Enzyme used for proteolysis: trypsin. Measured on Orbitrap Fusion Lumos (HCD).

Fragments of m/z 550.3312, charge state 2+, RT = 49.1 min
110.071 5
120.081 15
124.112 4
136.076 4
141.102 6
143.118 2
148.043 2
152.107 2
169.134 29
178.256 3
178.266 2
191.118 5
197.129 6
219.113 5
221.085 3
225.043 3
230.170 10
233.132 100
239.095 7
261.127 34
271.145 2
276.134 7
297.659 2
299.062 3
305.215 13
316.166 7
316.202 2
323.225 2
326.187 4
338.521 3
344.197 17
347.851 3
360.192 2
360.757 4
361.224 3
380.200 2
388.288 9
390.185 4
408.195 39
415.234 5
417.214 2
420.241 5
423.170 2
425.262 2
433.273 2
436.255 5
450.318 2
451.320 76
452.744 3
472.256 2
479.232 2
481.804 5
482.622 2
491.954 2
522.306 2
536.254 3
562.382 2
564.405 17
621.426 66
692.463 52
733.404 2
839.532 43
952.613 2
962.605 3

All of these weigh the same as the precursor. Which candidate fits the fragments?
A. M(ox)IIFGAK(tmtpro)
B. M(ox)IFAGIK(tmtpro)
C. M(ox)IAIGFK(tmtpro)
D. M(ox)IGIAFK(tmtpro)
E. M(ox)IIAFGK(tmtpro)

Answer: B
Ion types: b and y; matched: 4 for A, 10 for B, 4 for C, 4 for D and 4 for E.

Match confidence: near certain
Peak labels:
* 451.32 = y1 +K(tmtpro)
* 564.41 = y2 +I
* 621.43 = y3 +G
* 692.46 = y4 +A
* 839.53 = y5 +F
* 952.61 = y6 +I
* 261.13 = b2 +M(ox)I
* 408.20 = b3 +F
* 479.23 = b4 +A
* 536.25 = b5 +G
* 197.13 = b2-CH4SO
* 344.20 = b3-CH4SO
* 390.19 = b3-H2O
* 415.23 = b4-CH4SO
* 472.26 = b5-CH4SO
* 233.13 = a2
* 380.20 = a3
* 191.12 = FA-CO internal
* 219.11 = FA internal
* 276.13 = FAG internal
* 120.08 = Imm-F
* 305.22 = intact tag